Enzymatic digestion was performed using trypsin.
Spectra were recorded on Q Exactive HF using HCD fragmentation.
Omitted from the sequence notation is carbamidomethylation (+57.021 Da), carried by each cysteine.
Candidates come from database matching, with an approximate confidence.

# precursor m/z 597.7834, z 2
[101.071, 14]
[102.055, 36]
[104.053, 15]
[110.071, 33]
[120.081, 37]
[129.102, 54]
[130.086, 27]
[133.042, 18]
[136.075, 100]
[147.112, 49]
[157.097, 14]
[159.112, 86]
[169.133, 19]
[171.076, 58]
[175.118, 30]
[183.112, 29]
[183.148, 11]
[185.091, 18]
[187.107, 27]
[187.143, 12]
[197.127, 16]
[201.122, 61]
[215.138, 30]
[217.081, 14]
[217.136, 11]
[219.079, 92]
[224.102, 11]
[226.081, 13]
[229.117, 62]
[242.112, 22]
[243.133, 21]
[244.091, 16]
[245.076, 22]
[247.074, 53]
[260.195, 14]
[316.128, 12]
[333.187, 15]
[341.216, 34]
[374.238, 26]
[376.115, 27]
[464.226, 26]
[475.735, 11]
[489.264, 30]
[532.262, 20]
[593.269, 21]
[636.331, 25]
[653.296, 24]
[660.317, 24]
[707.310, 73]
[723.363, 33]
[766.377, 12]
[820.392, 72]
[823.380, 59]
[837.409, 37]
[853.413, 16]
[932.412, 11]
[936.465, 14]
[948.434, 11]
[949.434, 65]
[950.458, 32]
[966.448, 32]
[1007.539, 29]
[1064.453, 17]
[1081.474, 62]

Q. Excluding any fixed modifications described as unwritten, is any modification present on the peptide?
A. No modifications to list.

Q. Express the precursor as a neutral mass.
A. It comes to 1193.552 Da, via (m/z − 1.00728) × 2.

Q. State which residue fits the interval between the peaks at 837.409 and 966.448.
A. Taking the difference yields 129.039, in agreement with glutamate (E), residue mass 129.043.

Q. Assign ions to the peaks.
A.
ion	m/z
imm. E	102.06
imm. F	120.08
y(1)-H2O	129.10
y(1)-NH3	130.09
y(1)	147.11
a(2)	201.12
b(2)	229.12
y(2)	260.20
y(3)	374.24
y(4)	489.26
y(5)	636.33
y(6)	723.36
y(7)	837.41
y(8)-H2O	948.43
y(8)	966.45
y(9)-NH3	1064.45
y(9)	1081.47

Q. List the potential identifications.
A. IDENSFDNIK
Confidence in the match: 99%
Next best: none found

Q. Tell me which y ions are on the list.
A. y1, y2, y3, y4, y5, y6, y7, y8 and y9.